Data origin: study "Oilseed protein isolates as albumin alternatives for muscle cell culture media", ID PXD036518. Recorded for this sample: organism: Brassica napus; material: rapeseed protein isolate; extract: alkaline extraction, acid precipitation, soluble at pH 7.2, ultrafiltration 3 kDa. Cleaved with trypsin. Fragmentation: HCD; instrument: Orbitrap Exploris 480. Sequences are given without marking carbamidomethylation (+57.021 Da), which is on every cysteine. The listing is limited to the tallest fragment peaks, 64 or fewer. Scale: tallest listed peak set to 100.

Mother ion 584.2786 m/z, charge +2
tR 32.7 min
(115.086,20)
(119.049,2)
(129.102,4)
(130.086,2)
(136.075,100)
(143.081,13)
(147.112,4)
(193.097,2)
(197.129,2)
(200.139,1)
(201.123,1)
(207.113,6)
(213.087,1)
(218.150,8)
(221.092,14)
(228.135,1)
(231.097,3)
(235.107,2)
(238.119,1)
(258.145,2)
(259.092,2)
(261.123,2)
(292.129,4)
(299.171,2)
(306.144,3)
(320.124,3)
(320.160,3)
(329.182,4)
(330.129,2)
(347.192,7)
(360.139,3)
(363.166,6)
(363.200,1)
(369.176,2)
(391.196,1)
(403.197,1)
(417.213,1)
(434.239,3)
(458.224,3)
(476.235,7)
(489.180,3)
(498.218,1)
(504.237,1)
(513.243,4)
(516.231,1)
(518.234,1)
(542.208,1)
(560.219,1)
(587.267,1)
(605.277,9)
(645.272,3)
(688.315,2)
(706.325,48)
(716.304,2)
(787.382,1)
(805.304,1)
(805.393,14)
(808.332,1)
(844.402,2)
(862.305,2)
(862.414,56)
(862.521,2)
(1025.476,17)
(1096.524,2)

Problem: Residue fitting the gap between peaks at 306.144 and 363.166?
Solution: Observed 57.022, residue mass 57.021, matched to glycine (G).

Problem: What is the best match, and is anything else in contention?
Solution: AAYGVTEEEAK
Match probability: 99%

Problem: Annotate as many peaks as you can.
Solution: immonium Y (136.075), y8 (862.414), y6 (706.325), a2 (115.086), y9 (1025.476), int. YG (221.092), y7 (805.393), b2 (143.081), y5 (605.277), y2 (218.150), y3 (347.192), y4 (476.235), b4 (363.166), int. AY-CO (207.113), y1 (147.112), y9(2+) (513.243), int. AYG (292.129), y3-H2O (329.182), y1-H2O (129.102), int. TEEE (489.180), int. TEE (360.139), y4-H2O (458.224), b3 (306.144), int. YGV (320.160), int. TE (231.097), int. EE (259.092), y6-H2O (688.315), int. YG-CO (193.097), y8-H2O (844.402), y1-NH3 (130.086), int. AY (235.107), int. EEA (330.129), int. GVT (258.145), y10 (1096.524), y9-H2O(2+) (504.237), y5-H2O (587.267), y2-NH3 (201.123), int. AYGV (391.196), y2-H2O (200.139), y7-H2O (787.382), y7(2+) (403.197), int. TE-H2O (213.087)

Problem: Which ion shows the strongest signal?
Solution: m/z 136.075 represents immonium Y, namely the immonium ion of tyrosine.

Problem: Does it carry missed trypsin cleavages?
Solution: Zero missed sites.